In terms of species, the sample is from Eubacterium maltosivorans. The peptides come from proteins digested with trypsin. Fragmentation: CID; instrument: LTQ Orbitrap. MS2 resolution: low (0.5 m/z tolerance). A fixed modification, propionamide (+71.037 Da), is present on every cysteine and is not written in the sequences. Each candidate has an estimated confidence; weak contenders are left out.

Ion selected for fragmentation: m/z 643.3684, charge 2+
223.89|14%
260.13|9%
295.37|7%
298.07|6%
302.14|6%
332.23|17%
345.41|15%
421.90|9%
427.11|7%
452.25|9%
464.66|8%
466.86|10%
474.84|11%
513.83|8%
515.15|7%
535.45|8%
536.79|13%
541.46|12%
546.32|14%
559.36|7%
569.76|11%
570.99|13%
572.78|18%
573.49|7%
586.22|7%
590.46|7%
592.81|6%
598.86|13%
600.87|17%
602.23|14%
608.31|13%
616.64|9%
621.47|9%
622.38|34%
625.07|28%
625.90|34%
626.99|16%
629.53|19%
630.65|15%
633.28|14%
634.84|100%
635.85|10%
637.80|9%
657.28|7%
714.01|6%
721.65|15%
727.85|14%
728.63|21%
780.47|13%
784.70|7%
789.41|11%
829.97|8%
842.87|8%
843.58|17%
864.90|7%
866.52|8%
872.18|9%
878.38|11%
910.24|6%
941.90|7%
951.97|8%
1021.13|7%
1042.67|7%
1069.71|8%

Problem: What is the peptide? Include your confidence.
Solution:
1) SEDILVGKVTPK	secure

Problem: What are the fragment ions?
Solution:
345.41 y3
629.53 y6
728.63 y7
1069.71 y10
535.45 y10++
332.23 b3
1042.67 b10
634.84 p-H2O++

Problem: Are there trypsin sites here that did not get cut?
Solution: 1 left uncut: after K8.

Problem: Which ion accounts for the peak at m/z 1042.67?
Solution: Ion: b10. m/z: 1042.67. Corresponds to the first 10 residues (SEDILVGKVT), charge 1+.

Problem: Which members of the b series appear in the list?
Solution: b3 and b10.

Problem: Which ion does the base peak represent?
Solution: Peak at m/z 634.84, assigned p-H2O++: the whole peptide after loss of water.